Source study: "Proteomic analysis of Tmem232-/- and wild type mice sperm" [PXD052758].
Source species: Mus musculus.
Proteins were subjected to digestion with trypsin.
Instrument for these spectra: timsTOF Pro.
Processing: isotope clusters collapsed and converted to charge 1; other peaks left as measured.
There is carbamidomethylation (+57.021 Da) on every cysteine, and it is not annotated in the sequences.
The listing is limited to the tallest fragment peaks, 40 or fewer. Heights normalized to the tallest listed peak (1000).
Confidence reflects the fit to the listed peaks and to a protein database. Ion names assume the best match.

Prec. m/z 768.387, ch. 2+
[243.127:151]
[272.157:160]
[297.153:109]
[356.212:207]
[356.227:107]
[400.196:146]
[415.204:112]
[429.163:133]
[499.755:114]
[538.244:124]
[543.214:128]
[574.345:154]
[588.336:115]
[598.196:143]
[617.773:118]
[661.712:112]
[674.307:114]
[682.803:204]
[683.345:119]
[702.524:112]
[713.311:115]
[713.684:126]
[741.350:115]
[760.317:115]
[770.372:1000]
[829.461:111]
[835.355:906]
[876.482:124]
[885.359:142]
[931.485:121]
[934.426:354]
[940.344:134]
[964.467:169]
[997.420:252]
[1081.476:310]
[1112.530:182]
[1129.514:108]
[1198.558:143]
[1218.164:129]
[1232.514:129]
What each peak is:
- 356.21: b3
- 400.20: y3-18
- 835.36: y7
- 934.43: y8
- 1081.48: y9
Peptide matches:
- LEIVFVSSDQDQR (fairly high, 90%)
Chemical formula: C66H106N18O24
Bonds covered: 4 of 12
Precursor neutral mass: 1534.759 Da
Stretches of unproven order: L1-I3, S7-R13